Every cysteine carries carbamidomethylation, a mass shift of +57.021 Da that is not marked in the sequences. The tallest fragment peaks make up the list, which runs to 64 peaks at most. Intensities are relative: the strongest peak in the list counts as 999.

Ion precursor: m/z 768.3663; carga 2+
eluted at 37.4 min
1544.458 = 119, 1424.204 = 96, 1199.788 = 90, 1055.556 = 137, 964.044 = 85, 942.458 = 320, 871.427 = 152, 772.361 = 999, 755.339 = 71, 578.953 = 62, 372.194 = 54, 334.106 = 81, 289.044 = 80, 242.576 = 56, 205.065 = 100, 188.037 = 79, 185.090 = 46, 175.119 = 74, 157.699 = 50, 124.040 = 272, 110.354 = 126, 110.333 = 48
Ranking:
* GM[+15.9949]EFLAVPSSYYR - 99%
Mods: oxidation on M2
Precursor error: +3.5 ppm
Share of listed intensity explained: 62%
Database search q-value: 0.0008
Protein: 4-hydroxyphenylpyruvate dioxygenase (Hpd, P32755)
Protein positions: 285-297
Taxon: Rattus norvegicus
Neutral mass: 1534.718 Da
Peak labels: 175.119 (y1+), 772.361 (y6+), 871.427 (y7+), 942.458 (y8+), 1055.556 (y9+), 205.065 (b2+), 334.106 (b3+), 755.339 (y6-NH3+), 185.090 (PS internal)

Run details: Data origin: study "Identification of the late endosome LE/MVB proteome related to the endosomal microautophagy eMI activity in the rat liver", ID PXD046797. Organism of origin: Rattus norvegicus. The protease here was trypsin.